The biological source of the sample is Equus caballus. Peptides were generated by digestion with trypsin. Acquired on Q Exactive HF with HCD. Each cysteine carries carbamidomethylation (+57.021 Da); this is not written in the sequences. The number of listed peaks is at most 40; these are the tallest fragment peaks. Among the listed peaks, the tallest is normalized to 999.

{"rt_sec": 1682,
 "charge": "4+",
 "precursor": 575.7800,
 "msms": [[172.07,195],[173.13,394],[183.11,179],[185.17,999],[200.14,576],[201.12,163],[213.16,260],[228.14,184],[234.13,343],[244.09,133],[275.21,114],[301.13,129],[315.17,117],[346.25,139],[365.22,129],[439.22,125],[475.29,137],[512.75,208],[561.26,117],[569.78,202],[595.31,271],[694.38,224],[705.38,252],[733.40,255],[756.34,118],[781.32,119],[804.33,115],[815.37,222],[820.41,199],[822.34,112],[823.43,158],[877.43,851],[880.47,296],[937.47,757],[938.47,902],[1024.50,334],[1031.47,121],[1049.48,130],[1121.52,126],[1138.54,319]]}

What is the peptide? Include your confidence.
NLYHSEAFSINFGDTEEAKK, probability 99%

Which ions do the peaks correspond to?
* 173.13 = internal-SI-CO
* 183.11 = internal-SI-H2O
* 200.14 = a2
* 201.12 = internal-SI
* 228.14 = b2
* 275.21 = y2
* 301.13 = internal-YH
* 315.17 = internal-SIN
* 346.25 = y3
* 439.22 = y8++
* 475.29 = y4
* 512.75 = y9++
* 561.26 = y10-NH3++
* 569.78 = y10++
* 705.38 = y6
* 815.37 = b7
* 820.41 = y7
* 877.43 = y8
* 1024.50 = y9
* 1031.47 = b9-H2O
* 1049.48 = b9
* 1121.52 = y10-NH3
* 1138.54 = y10

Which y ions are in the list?
y2, y3, y4, y6, y7, y8, y9 and y10.